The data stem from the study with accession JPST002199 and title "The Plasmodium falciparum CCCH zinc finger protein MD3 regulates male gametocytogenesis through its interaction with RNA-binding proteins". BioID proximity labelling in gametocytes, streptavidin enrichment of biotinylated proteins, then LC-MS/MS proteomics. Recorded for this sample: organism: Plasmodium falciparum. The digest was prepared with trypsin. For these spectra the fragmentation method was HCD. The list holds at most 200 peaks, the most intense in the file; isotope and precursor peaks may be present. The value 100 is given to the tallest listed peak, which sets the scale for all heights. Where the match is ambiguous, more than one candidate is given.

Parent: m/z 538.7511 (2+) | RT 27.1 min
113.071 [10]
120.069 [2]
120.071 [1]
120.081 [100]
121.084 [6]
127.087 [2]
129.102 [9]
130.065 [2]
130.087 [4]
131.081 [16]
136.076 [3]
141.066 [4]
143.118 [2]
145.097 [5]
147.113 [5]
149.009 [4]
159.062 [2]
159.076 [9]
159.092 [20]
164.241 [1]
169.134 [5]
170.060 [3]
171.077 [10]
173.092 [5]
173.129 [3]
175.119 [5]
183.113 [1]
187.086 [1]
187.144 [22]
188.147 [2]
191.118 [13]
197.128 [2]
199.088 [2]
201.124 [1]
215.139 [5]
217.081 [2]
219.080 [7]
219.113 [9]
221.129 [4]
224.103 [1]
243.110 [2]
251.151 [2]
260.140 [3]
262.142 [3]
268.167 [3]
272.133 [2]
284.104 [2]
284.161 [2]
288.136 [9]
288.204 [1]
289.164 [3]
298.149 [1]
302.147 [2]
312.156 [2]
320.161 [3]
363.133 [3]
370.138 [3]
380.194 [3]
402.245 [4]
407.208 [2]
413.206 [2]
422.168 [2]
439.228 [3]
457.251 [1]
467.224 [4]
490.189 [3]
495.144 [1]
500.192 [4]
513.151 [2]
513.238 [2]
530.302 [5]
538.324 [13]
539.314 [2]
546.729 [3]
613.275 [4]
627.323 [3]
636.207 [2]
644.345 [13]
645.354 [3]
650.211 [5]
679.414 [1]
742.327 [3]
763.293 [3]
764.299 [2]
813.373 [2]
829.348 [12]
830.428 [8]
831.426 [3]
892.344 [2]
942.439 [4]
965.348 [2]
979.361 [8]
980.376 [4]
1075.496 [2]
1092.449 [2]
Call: DMWNQINR (prob. 0.90)
Calculated mass: 1075.4869 Da
Precursor neutral mass: 1075.488 Da
Peak identities: 159.092 -> imm W, 644.345 -> y5, 830.428 -> y6, 219.080 -> a2, 175.119 -> y1, 530.302 -> y4, 402.245 -> y3, 289.164 -> y2, 831.426 -> y6 iso1, 627.323 -> y5-NH3, 645.354 -> y5 iso1, 407.208 -> y6-NH3++, 272.133 -> y2-NH3